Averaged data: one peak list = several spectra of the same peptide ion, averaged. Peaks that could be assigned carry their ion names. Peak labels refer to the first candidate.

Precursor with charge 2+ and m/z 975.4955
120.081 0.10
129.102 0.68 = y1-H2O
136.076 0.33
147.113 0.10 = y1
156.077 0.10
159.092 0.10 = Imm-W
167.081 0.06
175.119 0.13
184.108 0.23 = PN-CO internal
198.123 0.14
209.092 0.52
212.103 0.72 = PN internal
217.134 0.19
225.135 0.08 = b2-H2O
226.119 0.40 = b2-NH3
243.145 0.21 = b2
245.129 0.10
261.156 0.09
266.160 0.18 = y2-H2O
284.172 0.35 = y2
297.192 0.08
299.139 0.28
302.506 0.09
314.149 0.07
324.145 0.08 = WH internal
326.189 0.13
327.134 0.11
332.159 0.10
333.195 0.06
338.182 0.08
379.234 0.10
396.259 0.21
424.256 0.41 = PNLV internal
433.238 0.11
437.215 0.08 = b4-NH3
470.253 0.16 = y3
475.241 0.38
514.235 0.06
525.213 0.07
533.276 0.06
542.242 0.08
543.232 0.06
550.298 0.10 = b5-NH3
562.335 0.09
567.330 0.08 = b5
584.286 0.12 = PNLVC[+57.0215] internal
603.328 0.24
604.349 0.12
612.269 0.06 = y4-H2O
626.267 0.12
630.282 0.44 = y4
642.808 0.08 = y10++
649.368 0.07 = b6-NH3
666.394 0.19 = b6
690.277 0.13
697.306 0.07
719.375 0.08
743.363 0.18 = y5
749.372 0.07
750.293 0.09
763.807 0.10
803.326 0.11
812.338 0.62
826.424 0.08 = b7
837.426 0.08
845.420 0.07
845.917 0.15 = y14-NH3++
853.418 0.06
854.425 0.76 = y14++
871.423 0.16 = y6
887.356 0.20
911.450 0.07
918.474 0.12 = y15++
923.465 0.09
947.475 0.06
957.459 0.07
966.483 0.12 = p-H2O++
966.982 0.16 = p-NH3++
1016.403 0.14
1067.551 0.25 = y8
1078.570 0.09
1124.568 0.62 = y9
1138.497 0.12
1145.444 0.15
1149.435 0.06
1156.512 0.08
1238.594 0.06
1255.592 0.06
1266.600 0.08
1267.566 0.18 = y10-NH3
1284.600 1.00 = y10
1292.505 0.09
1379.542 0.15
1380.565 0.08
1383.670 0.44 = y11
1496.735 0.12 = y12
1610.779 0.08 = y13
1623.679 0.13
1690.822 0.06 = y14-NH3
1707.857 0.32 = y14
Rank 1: NKPNLVC[+57.0215]GPVQIC[+57.0215]WHK - high, 99%
PTMs: carbamidomethylation on C7 and carbamidomethylation on C13; Molecular formula: C86H136N26O22S2; Share of listed intensity explained: 56%; Bond coverage: 14 of 15; Order not shown by the fragments: P9-V10

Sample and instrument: This one is from Escherichia coli. Fragment ions were generated by HCD.